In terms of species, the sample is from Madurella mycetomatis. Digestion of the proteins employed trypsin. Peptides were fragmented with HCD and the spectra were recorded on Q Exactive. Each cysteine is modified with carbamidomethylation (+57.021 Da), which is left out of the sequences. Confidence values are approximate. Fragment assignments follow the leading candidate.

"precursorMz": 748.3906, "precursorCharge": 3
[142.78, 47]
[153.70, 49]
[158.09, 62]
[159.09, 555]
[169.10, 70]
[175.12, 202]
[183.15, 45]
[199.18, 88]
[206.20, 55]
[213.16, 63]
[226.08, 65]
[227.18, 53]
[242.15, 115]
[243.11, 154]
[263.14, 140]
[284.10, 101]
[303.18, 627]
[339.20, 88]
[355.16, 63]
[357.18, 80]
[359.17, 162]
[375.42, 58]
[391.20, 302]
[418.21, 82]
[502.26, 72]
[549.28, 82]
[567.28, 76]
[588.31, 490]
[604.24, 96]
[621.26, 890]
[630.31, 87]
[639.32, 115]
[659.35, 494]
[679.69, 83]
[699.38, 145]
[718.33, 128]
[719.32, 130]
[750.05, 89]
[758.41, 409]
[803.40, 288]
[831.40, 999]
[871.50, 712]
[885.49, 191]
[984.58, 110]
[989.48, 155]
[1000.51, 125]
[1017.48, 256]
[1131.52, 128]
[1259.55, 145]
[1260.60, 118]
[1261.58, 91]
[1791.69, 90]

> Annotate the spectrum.
b7 831.40 | b5 621.26 | y9 871.50 | y3 303.18 | Imm-W 159.09 | y7 659.35 | y6 588.31 | y8 758.41 | a7 803.40 | b8 1017.48 | y1 175.12 | b3 359.17 | a8 989.48 | int(NQ) 243.11 | b9 1131.52 | b6 718.33 | y18++ 1000.51 | int(PLWNQ) 639.32 | int(QI) 242.15 | y10 984.58 | b5-NH3 604.24 | int(IL-CO) 199.18 | y4 418.21 | int(AGLD) 357.18 | int(LV) 213.16 | y1-NH3 158.09 | int(IL) 227.18

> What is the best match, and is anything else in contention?
RSDFDPLWNQILVAGLDGAR 0.99

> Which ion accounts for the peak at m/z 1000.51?
What appears at m/z 1000.51 is y18++, namely the last 18 residues (DFDPLWNQILVAGLDGAR), charge 2+.

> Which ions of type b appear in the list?
b3, b5, b6, b7, b8 and b9.